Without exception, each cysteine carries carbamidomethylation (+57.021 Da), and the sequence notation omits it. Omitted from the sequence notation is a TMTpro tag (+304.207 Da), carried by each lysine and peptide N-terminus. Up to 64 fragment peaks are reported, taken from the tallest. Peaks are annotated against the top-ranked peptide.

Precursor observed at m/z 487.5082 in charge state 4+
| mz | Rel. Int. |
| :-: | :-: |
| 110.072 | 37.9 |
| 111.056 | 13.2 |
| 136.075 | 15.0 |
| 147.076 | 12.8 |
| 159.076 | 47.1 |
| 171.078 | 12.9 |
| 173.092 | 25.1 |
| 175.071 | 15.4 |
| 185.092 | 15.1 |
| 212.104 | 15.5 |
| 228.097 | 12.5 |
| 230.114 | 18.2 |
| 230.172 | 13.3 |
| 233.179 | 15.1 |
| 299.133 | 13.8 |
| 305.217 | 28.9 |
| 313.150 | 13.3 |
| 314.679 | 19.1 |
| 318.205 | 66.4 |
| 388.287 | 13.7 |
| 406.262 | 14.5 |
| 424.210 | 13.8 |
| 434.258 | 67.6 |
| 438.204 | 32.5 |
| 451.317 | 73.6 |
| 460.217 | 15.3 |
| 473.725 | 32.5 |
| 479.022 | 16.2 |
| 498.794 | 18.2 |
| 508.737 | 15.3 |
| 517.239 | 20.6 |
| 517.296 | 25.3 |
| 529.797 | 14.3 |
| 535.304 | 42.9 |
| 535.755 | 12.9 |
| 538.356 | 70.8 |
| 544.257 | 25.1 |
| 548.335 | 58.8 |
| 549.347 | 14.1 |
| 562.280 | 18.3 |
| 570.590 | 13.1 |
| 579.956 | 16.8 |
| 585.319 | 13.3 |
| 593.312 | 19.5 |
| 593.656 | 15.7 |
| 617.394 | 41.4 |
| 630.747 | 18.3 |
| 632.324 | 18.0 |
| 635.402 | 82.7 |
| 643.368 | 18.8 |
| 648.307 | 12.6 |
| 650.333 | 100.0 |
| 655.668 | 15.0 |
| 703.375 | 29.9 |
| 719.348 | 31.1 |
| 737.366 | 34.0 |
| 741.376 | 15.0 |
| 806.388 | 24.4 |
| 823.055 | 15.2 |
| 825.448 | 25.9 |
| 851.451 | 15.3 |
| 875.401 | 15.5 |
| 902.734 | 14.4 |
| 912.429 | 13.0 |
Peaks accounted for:
451.317  y1 +K
538.356  y2 +S
635.402  y3 +P
318.205  y3^2
434.258  b1 +E
535.304  b2 +T
650.333  b3 +D
737.366  b4 +S
617.394  y3-H2O
517.296  b2-H2O
632.324  b3-H2O
719.348  b4-H2O
806.388  b5-H2O
406.262  a1
147.076  internal SS-CO
159.076  internal SA
173.092  internal AT
175.071  internal SS
185.092  internal PS
212.104  internal ASA-H2O
230.114  internal ASA
Leading candidate: ETDSSSASAATPSK (secure, 99%)
Precursor mass error: -2.7 ppm
Explained intensity: 51%
Neutral mass: 1946.004 Da
Order taken from the database: S5-T11

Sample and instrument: The biological material was derived from Homo sapiens. Experimental condition: run type: fraction series; material: spinal cord tissue; extract: high-pH reversed-phase peptide fraction; fraction: 54. The sample was digested using trypsin. Instrument: Orbitrap Astral; fragmentation: HCD.